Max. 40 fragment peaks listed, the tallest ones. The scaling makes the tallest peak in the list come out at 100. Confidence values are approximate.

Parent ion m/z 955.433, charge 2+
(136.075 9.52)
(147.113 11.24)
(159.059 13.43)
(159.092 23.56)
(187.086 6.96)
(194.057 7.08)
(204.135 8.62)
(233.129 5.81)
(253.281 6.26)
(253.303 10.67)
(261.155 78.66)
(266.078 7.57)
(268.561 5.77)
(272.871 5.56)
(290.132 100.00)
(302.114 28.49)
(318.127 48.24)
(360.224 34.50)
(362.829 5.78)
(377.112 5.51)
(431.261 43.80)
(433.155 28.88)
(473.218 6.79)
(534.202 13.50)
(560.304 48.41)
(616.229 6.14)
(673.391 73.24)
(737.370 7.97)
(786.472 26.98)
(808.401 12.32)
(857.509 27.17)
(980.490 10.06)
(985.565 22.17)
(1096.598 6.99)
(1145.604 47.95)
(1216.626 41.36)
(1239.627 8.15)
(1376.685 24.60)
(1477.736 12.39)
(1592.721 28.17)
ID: MWDTC[Carbamidomethyl]AC[Carbamidomethyl]QAILEAVGGK
Estimated confidence: 99%
Other contenders: -
Mods: carbamidomethylation on C5 and carbamidomethylation on C7 | Formula: C80H128N22O26S3 | Intensity explained: 78% | Cleavages seen: 15 of 16 | Order not fixed by the main ion series: M1-W2
Identified fragments: y1 147.113 | y2 204.135 | y3 261.155 | y4 360.224 | y5 431.261 | y6 560.304 | y7 673.391 | y8 786.472 | y9 857.509 | y10 985.565 | y11 1145.604 | y12 1216.626 | b2 318.127 | b3 433.155 | b4 534.202 | a2 290.132 | int. WD 302.114 | int. DTC[Carbamidomethyl] 377.112 | int. C[Carbamidomethyl]QAI 473.218 | Imm-W 159.092

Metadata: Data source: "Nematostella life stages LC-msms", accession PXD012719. The origin of the sample is Nematostella vectensis. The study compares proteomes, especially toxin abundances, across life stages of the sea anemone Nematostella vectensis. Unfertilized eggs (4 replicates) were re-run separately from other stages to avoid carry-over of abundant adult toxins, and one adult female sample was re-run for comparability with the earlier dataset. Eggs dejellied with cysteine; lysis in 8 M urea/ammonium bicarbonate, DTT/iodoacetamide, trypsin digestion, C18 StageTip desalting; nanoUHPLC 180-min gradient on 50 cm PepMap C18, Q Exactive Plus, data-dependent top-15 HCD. Digestion enzyme: trypsin. Charge deconvolution was applied to those fragments whose charge was readable.